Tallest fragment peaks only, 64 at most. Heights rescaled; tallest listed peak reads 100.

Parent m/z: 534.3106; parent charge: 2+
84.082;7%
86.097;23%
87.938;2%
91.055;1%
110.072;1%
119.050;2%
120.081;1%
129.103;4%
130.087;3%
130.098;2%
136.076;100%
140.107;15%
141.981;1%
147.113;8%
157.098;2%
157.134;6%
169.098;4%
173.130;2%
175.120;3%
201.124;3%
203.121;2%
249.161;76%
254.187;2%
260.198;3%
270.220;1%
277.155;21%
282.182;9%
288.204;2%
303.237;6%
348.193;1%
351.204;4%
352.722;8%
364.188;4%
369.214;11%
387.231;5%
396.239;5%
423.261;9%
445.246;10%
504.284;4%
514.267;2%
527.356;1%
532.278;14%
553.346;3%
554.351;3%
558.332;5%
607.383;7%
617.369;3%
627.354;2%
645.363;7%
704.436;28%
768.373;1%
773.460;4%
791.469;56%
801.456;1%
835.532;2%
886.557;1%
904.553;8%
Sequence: YLSPK[+56.0262]YIK
Posterior probability: 90%
Monoisotopic mass: 1066.6063 Da
Cleavages seen: 7 of 7
Protein: Eukaryotic initiation factor 4A-I (EIF4A1, P60842)
Residues: 170-177
Organism: Homo sapiens
Measured neutral mass: 1066.607 Da
Stretches of unproven order: none
Interpreted peaks: 84.082 = imm K-NH3; 86.097 = imm L/I; 129.103 = y1-H2O; 130.087 = y1-NH3; 136.076 = imm Y; 147.113 = y1; 173.130 = int LS-CO; 201.124 = int LS; 249.161 = a2; 254.187 = int PK[+56.0262]-CO; 260.198 = y2; 277.155 = b2; 282.182 = int PK[+56.0262]; 348.193 = int K[+56.0262]Y; 351.204 = int SPK[+56.0262]-H2O; 352.722 = y5++; 364.188 = b3; 369.214 = int SPK[+56.0262]; 387.231 = y6-H2O++; 396.239 = y6++; 423.261 = y3; 445.246 = int PK[+56.0262]Y; 532.278 = int SPK[+56.0262]Y; 558.332 = int PK[+56.0262]YI; 607.383 = y4; 617.369 = a5; 627.354 = b5-H2O; 645.363 = b5; 704.436 = y5; 773.460 = y6-H2O; 791.469 = y6; 904.553 = y7

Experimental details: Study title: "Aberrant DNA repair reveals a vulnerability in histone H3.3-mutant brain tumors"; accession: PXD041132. Taxon: Homo sapiens. Recorded for this sample: strain: U2OS; material: cells (histone gel bands from total extract). Proteins were subjected to digestion with trypsin. MS2 spectra: HCD, acquired on Q Exactive HF.